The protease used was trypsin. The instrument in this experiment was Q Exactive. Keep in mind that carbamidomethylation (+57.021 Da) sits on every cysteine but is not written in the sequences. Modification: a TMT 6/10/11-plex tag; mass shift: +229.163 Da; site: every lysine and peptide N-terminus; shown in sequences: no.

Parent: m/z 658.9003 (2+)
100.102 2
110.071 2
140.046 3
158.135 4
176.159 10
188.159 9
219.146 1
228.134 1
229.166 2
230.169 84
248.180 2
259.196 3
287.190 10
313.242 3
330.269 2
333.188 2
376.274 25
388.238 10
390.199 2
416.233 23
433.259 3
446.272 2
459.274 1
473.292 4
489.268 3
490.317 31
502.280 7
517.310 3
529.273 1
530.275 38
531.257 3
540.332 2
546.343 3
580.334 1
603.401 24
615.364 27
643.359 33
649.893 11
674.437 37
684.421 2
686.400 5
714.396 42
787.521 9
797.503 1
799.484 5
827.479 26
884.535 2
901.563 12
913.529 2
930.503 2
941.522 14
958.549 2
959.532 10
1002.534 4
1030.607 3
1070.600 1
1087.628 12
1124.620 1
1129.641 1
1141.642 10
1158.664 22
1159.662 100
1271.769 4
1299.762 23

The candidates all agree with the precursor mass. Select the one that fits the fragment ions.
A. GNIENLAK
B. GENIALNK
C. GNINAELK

It's B: GENIALNK.

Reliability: 0.99
Annotated peaks: y1 = 376.274, y2 = 490.317, y3 = 603.401, y4 = 674.437, y5 = 787.521, y6 = 901.563, y7 = 1030.607, b1 = 287.190, b2 = 416.233, b3 = 530.275, b4 = 643.359, b5 = 714.396, b6 = 827.479, b7 = 941.522, y2-NH3 = 473.292, y6-NH3 = 884.535, a1 = 259.196, a2 = 388.238, a3 = 502.280, a4 = 615.364, a5 = 686.400, a6 = 799.484, a7 = 913.529, p-H2O(2+) = 649.893, int NI = 228.134, cleaved tag = 230.169